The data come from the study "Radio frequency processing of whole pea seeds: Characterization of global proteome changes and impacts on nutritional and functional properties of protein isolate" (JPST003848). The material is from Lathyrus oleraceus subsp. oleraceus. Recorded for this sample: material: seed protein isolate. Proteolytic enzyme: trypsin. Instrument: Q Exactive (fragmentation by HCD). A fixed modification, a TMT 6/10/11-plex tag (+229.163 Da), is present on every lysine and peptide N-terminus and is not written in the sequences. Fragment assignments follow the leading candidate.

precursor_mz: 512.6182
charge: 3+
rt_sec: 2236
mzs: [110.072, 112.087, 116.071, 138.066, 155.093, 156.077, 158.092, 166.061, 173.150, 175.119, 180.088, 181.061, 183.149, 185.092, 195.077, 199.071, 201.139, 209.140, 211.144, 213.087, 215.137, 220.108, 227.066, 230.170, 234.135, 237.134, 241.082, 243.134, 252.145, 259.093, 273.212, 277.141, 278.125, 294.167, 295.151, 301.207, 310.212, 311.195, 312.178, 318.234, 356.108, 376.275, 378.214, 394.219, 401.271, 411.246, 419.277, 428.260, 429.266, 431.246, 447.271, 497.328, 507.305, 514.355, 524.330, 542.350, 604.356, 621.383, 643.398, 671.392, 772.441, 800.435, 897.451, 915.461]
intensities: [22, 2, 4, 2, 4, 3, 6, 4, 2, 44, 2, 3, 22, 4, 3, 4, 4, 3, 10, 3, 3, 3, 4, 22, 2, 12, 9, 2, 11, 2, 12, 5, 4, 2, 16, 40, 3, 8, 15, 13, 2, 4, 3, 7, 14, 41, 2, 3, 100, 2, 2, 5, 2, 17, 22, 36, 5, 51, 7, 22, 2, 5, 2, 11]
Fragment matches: y1 +R (175.119), y2 +H (312.178), y3 +V (411.246), y4 +I (524.330), y5 +P (621.383), y5(2+) (311.195), b1 +A (301.207), b2 +Q (429.266), b3 +L (542.350), b4 +E (671.392), b5 +E (800.435), b6 +D (915.461), y1-NH3 (158.092), y2-H2O (294.167), y2-NH3 (295.151), y3-NH3 (394.219), y4-NH3 (507.305), y5-NH3 (604.356), b6-H2O (897.451), a1 (273.212), a2 (401.271), a3 (514.355), a4 (643.398), a5 (772.441), int. PI-CO (183.149), int. DP-CO (185.092), int. VH-CO (209.140), int. PI (211.144), int. DP (213.087), int. LE-CO (215.137), int. VH (237.134), int. EE-H2O (241.082), int. LE (243.134), int. EE (259.093), int. PIV (310.212), int. PIVH (447.271), immonium H (110.072), immonium R-NH3 (112.087), cleaved tag (230.170)
Putative peptide: AQLEEDPIVHR
Posterior probability: 99%
Mods: only the fixed ones | Elemental formula: C64[13C]4H111N18[15N]O21 | Calculated mass: 1534.8306 Da | Mass error: +1.4 ppm | Share of listed intensity explained: 86% | Cleavages seen: 10 of 10 | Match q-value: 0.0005 | Order taken from the database: none